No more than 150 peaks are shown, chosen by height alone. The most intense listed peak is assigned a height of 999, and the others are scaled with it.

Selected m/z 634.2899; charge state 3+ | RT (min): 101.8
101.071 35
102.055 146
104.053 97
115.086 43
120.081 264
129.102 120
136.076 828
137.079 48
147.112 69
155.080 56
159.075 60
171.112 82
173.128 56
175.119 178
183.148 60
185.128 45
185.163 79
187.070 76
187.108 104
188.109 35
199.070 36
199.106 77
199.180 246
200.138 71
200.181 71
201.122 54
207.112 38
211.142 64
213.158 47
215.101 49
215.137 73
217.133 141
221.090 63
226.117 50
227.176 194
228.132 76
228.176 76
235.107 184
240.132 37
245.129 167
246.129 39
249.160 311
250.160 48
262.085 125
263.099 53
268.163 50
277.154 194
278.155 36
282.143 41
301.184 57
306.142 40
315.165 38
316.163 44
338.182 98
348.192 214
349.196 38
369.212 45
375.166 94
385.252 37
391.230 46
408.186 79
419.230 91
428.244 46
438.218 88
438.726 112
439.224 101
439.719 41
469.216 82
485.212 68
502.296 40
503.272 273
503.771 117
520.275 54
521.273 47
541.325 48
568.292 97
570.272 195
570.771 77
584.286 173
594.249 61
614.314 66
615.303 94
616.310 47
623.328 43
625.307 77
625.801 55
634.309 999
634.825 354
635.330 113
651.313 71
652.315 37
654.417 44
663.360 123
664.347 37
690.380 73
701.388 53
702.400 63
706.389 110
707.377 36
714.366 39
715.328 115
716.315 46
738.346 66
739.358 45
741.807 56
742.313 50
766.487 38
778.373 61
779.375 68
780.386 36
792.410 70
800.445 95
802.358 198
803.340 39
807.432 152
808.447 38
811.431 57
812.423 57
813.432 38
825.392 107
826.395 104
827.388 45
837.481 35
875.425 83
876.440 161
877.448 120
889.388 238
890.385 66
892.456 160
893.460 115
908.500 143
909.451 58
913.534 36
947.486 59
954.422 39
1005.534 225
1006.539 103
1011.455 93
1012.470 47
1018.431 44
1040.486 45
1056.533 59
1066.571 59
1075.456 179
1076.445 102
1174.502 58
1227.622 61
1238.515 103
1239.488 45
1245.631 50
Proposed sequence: LYAAPFYGESSMVM[+15.9949]YR
Probability: 0.80
Other contenders: LYAAPFYGESSM[+15.9949]VMYR (0.20)
Interpreted peaks (first sequence): 175.119 [y1] | 338.182 [y2] | 485.212 [y3] | 584.286 [y4] | 715.328 [y5] | 802.358 [y6] | 889.388 [y7] | 1018.431 [y8] | 1075.456 [y9] | 1238.515 [y10] | 277.154 [b2] | 348.192 [b3] | 419.230 [b4] | 825.392 [y7-CH4SO] | 1011.455 [y9-CH4SO] | 249.160 [a2] | 306.142 [internal YAA] | 316.163 [internal APF] | 102.055 [immonium E] | 104.053 [immonium M] | 120.081 [immonium F] | 136.076 [immonium Y] | 137.079 [immonium Y isotope] | 278.155 [b2 isotope] | 349.196 [b3 isotope] | 826.395 [y7-CH4SO isotope] | 890.385 [y7 isotope]

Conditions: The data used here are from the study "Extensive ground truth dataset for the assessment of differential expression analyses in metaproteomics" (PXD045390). The proteins had been digested by trypsin. MS instrument: Orbitrap Exploris 480 | fragmentation: HCD.